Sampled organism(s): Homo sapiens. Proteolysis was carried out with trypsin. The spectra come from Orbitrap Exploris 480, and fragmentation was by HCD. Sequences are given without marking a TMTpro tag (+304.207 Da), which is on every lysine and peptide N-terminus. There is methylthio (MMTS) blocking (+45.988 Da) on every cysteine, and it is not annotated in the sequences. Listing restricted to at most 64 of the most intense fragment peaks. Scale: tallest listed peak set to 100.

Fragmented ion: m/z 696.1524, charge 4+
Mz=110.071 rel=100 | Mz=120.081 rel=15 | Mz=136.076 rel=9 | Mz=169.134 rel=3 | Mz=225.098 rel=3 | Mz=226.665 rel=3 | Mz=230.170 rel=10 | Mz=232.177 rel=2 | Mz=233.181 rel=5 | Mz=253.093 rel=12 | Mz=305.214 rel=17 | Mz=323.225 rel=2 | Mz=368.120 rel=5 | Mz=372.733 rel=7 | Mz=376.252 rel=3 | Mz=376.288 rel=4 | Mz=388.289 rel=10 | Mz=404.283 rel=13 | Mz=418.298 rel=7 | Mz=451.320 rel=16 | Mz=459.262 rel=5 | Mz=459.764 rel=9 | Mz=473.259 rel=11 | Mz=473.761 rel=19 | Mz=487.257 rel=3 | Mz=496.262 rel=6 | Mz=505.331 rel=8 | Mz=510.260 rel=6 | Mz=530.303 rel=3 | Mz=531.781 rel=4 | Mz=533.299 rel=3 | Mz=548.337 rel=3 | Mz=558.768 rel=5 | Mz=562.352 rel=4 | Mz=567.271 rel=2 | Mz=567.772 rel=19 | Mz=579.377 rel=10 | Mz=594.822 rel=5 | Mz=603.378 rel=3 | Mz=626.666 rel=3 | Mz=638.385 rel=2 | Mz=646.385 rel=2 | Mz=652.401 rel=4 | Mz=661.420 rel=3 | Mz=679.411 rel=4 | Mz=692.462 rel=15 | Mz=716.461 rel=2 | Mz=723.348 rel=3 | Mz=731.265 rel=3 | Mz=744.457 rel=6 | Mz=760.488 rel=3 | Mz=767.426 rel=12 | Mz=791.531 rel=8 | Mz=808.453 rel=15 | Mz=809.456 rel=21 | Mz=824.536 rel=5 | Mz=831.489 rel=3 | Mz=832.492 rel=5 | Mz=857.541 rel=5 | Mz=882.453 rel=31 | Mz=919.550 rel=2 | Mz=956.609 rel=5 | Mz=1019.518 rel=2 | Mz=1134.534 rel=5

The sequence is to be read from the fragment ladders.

Precursor m/z 696.1524, charge 4+, neutral mass 2780.580 Da.

Series: y; read from: C-terminus; start: water plus a proton (19.018):
y1 451.320: +432.302 = K(+304.21)
y2 579.377: +128.057 = Q
y3 692.462: +113.085 = L/I
y4 791.531: +99.069 = V
Final y -> MH+: 1990.06 = an unread stretch

b ions read from the N-terminal end; the starting point is a proton (1.007):
b1 404.283: +403.276 = V with the terminal +304.21
b2 505.331: +101.048 = T
b3 652.401: +147.070 = F
b4 767.426: +115.025 = D
b5 882.453: +115.027 = D
b6 1019.518: +137.065 = H
b7 1134.534: +115.016 = D

From b 1134.534, y 791.531 and the neutral mass: 856.53 = an unread stretch

Result: VTFDDHD(856.53 Da)VLQK, incomplete where a mass is shown. L = Leu or Ile.

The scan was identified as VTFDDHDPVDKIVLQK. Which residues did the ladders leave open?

The gap of 856.53 is PVDK[TMTpro]I, calculated 856.534.
Peptide mass: 2780.589 Da (calculated).

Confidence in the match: secure, 99%
Ions assigned:
- imm. H, 110.071
- imm. F, 120.081
- internal DH-CO, 225.098
- internal DH, 253.093
- tag ion, 305.214
- internal DDH, 368.120
- a1, 376.288
- b1, 404.283
- y1, 451.320
- b2, 505.331
- b6++, 510.260
- internal DK, 548.337
- b7-H2O++, 558.768
- y2-NH3, 562.352
- b7++, 567.772
- y2, 579.377
- b11+++, 626.666
- b3, 652.401
- internal DKI, 661.420
- y3, 692.462
- b10++, 723.348
- internal PVDK, 744.457
- internal VDKI, 760.488
- b4, 767.426
- y4, 791.531
- y9++, 824.536
- internal PVDKI, 857.541
- b5, 882.453
- internal PVDKIV, 956.609
- b6, 1019.518
- b7, 1134.534